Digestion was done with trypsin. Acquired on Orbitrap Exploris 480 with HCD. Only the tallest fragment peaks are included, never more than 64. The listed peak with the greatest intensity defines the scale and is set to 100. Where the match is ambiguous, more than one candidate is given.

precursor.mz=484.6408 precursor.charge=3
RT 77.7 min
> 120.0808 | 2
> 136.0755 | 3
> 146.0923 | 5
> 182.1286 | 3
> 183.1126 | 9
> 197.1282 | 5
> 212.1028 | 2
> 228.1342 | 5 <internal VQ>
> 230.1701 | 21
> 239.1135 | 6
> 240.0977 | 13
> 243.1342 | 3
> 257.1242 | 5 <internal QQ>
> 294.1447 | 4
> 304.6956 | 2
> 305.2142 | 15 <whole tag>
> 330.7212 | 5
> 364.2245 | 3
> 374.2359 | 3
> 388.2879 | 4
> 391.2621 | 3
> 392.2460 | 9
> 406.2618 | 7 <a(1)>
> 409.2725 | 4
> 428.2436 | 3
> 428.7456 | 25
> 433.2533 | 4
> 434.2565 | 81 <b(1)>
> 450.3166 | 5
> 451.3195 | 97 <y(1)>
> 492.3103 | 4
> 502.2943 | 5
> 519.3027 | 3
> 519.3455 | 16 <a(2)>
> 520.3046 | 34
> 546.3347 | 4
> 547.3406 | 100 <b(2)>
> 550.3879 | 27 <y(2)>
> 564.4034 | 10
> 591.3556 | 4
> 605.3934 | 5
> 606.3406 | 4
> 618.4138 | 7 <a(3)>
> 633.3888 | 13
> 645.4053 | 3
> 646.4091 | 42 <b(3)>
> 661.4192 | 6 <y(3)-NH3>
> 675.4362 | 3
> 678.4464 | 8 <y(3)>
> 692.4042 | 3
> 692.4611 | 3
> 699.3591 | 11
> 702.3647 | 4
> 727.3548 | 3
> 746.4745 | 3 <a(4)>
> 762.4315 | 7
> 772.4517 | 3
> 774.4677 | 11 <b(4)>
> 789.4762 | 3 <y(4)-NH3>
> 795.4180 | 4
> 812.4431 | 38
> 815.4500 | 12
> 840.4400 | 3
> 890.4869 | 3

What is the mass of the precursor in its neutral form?
A neutral mass of 1450.901 Da follows from (m/z − 1.00728) × 3.

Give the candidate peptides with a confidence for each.
(tmtpro)-EIVQQVK(tmtpro) 0.98

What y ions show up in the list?
y1, y2 and y3.

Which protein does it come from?
Insulin-like growth factor 2 mRNA-binding protein 2 (IGF2BP2, Q9Y6M1), residues 577 to 583.